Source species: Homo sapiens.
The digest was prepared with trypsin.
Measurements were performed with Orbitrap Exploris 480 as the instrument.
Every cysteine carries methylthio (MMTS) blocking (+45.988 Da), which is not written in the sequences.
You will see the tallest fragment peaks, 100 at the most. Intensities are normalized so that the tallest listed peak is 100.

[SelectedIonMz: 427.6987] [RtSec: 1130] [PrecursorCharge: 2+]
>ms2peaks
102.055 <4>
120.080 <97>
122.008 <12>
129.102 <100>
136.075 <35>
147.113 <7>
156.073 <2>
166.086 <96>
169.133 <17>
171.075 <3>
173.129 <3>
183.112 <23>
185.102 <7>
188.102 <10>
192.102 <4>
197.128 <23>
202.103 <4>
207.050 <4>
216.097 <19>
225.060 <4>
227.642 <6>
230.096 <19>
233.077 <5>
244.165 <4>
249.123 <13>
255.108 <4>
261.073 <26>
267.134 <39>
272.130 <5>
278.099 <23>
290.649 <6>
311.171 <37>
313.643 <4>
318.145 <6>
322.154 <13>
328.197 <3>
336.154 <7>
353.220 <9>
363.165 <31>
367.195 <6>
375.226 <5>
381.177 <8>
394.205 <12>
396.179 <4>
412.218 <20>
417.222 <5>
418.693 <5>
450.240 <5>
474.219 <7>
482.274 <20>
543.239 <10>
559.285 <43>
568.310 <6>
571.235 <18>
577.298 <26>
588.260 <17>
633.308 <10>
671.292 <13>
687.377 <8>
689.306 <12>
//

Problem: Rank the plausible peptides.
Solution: CKPVNTF - 85%

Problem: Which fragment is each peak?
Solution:
120.080 immonium F
166.086 y1
559.285 y5-H2O
267.134 y2
311.171 PVN internal
363.165 y3-H2O
577.298 y5
261.073 b2-NH3
278.099 b2
197.128 PV internal
412.218 PVNT internal
216.097 NT internal
571.235 b5-NH3
588.260 b5
169.133 PV-CO internal
671.292 b6-H2O
249.123 y2-H2O
122.008 a1
689.306 b6
188.102 NT-CO internal
687.377 y6-H2O
381.177 y3
336.154 b6-H2O^2
474.219 b4
418.693 precursor-H2O^2

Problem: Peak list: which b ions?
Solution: b2, b4, b5 and b6.